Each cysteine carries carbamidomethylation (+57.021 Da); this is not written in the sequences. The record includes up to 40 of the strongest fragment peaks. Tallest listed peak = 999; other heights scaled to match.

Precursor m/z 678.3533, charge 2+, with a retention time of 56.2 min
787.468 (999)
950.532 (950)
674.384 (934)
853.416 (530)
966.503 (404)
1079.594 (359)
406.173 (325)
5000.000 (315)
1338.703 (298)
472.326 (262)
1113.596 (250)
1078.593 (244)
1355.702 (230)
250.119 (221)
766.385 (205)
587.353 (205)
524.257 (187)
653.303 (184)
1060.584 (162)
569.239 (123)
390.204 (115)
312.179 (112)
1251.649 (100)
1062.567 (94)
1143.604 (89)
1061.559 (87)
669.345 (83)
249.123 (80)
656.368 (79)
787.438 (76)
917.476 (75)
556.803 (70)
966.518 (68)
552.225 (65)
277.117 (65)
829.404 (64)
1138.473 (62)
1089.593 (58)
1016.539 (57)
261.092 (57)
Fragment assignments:
* 472.33 = y4
* 587.35 = y5
* 674.38 = y6
* 787.47 = y7
* 950.53 = y8
* 1078.59 = y9
* 406.17 = b3
* 569.24 = b4
* 656.37 = y6-H2O
* 1060.58 = y9-H2O
* 1061.56 = y9-NH3
* 250.12 = a2
* 669.35 = parent-H2O++
* 1355.70 = parent
* 1062.57 = y9-NH3 13C
Leading candidate: NYQYISDALIR
Estimated probability: 99%
Alternatives: none close
Precursor mass error: +2.9 ppm
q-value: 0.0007
Observed mass: 1354.692 Da

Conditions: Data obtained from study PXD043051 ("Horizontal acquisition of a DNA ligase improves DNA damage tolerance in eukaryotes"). The sample was prepared from Adineta vaga. Sample details: material: whole animal soluble protein extract. Proteins were digested with trypsin. Measurements were performed with timsTOF Pro as the instrument.